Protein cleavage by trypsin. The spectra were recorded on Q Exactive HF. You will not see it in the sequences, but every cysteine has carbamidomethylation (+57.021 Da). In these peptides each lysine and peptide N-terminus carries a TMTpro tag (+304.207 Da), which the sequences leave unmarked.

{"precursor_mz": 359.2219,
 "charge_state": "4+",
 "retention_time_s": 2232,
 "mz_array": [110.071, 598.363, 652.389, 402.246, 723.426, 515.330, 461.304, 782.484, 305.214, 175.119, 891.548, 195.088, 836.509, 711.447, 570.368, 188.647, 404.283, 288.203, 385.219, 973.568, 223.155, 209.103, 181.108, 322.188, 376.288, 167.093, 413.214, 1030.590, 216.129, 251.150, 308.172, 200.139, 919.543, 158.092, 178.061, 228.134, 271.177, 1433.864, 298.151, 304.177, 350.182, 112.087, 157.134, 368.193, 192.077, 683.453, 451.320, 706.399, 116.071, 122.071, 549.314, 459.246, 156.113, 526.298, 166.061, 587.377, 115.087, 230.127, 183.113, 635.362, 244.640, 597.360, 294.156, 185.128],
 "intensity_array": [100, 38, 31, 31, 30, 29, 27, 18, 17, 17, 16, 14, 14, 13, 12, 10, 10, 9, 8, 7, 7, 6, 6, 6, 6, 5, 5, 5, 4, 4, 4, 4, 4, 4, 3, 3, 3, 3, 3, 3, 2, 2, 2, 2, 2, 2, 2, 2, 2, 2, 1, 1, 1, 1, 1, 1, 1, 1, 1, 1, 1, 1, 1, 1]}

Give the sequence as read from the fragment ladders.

In neutral form, the 4+ precursor at m/z 359.2219 has a mass of 1432.858 Da.

y fragments, read from the C-terminus, starting with one water and one proton (19.018):
y1 175.119: +156.101 = R
y2 288.203: +113.084 = L/I
y3 402.246: +114.043 = N
y4 515.330: +113.084 = L/I
y5 652.389: +137.059 = H
y6 723.426: +71.037 = A
y7 836.509: +113.083 = L/I
y8 973.568: +137.059 = H
y9 1030.590: +57.022 = G
Whole peptide (MH+) minus the last y ion: 403.28 = V with the terminal +304.21

b series (read from the N-terminus; start 1.007, a proton):
b1 404.283: +403.276 = V with the terminal +304.21
b2 461.304: +57.021 = G
b3 598.363: +137.059 = H
b4 711.447: +113.084 = L/I
b5 782.484: +71.037 = A
b6 919.543: +137.059 = H

The matching peptide is VGHIAHLNLR; 1432.859 Da is its calculated mass. The ladders do not distinguish L from I.

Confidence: 0.99
Explained peaks: 110.071 -> imm(H), 112.087 -> imm(R-NH3), 157.134 -> int(IA-CO), 158.092 -> y1-NH3, 167.093 -> int(GH-CO), 175.119 -> y1, 181.108 -> int(AH-CO), 185.128 -> int(IA), 195.088 -> int(GH), 200.139 -> int(LN-CO), 209.103 -> int(AH), 223.155 -> int(HI-CO), 228.134 -> int(LN), 251.150 -> int(HI), 271.177 -> y2-NH3, 288.203 -> y2, 305.214 -> whole tag, 308.172 -> int(GHI), 322.188 -> int(HIA), 376.288 -> a1, 385.219 -> y3-NH3, 402.246 -> y3, 404.283 -> b1, 459.246 -> int(HIAH), 461.304 -> b2, 515.330 -> y4, 570.368 -> a3, 598.363 -> b3, 635.362 -> y5-NH3, 652.389 -> y5, 683.453 -> a4, 706.399 -> y6-NH3, 711.447 -> b4, 723.426 -> y6, 782.484 -> b5, 836.509 -> y7, 891.548 -> a6, 919.543 -> b6, 973.568 -> y8, 1030.590 -> y9, 1433.864 -> p